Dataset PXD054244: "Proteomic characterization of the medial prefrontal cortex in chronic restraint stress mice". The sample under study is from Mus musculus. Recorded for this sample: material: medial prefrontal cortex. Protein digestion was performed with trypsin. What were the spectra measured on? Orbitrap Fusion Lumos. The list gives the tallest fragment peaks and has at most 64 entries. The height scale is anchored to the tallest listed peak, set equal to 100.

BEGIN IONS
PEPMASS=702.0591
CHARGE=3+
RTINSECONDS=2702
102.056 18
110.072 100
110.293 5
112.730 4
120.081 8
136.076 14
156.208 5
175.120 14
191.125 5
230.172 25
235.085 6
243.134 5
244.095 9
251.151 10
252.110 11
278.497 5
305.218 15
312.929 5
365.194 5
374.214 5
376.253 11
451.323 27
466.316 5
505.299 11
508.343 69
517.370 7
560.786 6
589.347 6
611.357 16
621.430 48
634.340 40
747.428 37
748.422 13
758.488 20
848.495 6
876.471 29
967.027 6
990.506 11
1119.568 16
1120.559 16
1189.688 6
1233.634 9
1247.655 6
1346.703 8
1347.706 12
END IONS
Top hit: [+304.2071]-AEELENELNHLGK[+304.2071] [99%]
Modifications: a TMTpro tag on the N-terminus and a TMTpro tag on K13
Elemental formula: C79[13C]14H152N20[15N]4O30
Monoisotopic mass: 2103.1457 Da
Precursor error: +4.6 ppm
Explained intensity: 72%
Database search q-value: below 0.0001
From protein: Girdin (Ccdc88a, Q5SNZ0)
Location: 627-639
Organism: Mus musculus
Neutral mass: 2103.155 Da
Residues the ladder does not order: L8-N9
Peak annotations: 102.056 (imm. E) | 110.072 (imm. H) | 243.134 (EL internal) | 244.095 (EN internal) | 251.151 (HL internal) | 252.110 (NH internal) | 305.218 (whole tag) | 365.194 (LNH internal) | 376.253 (b1) | 451.323 (y1) | 505.299 (b2) | 508.343 (y2) | 621.430 (y3) | 634.340 (b3) | 747.428 (b4) | 758.488 (y4) | 876.471 (b5) | 990.506 (b6) | 1119.568 (b7) | 1346.703 (b9) | 1347.706 (b9 iso1)